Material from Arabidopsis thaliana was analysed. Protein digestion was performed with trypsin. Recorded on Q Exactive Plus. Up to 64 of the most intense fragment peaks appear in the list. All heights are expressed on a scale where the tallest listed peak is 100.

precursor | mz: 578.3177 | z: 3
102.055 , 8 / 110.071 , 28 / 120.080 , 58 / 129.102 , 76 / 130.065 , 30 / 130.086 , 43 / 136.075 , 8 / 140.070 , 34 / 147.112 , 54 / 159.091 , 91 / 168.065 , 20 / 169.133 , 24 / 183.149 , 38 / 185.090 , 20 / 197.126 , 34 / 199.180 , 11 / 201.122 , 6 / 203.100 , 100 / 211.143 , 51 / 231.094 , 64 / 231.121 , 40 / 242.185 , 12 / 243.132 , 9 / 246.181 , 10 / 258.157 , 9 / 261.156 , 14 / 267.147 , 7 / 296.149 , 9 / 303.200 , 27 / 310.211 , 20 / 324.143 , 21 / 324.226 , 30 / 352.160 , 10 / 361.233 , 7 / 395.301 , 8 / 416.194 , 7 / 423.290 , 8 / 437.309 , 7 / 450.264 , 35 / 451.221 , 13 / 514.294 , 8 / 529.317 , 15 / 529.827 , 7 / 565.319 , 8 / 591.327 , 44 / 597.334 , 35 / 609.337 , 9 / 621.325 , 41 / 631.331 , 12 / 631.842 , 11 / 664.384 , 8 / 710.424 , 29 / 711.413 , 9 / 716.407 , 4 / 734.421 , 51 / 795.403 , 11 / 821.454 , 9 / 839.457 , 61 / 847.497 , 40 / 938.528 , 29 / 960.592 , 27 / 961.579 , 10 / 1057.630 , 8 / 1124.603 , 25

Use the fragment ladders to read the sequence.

The precursor at m/z 578.3177, charge 3+, has a neutral mass of 1731.931 Da.

y-ion series, C-terminus onward, starting at 19.018 (water plus a proton):
y1 147.112: +128.094 = K
y2 246.181: +99.069 = V
y3 303.200: +57.019 = G
y4 450.264: +147.064 = F
y5 597.334: +147.070 = F
y6 710.424: +113.090 = L/I
y7 839.457: +129.033 = E
y8 938.528: +99.071 = V
y9 1124.603: +186.075 = W
What remains between the final y ion and the whole peptide (MH+)? 608.34 = residues not identified by this step

Stepping through the b ions from the N-terminus, beginning from a proton (1.007):
b2 231.094: +230.087 = a gap that may be E + T (this step gives no order)
b? 609.337: +378.243 = residues not identified by this step
b? 795.403: +186.066 = W

So far the sequence reads [gap 230.087][gap 378.243]WVELFFGVK, with masses in place of the unread parts. I and L are not distinguished.

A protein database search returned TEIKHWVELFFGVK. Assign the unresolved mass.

- TE: calculated 230.090, observed 230.087
- IKH: calculated 378.238, observed 378.243
Its calculated mass is 1731.935 Da, and the precursor gives 1731.931.

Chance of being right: 99%
Peak assignments:
imm(E)	102.06
imm(H)	110.07
imm(F)	120.08
y1-H2O+	129.10
y1-NH3+	130.09
y1+	147.11
imm(W)	159.09
a2+	203.10
b2+	231.09
internal IK	242.19
internal EI	243.13
y2+	246.18
internal LF	261.16
internal HW-CO	296.15
y3+	303.20
internal HW	324.14
internal FFG	352.16
y4+	450.26
internal IKHW	565.32
b5-H2O+	591.33
y5+	597.33
b5+	609.34
y10++	631.33
y6+	710.42
b6+	795.40
y7-H2O+	821.45
y7+	839.46
y8+	938.53
y9+	1124.60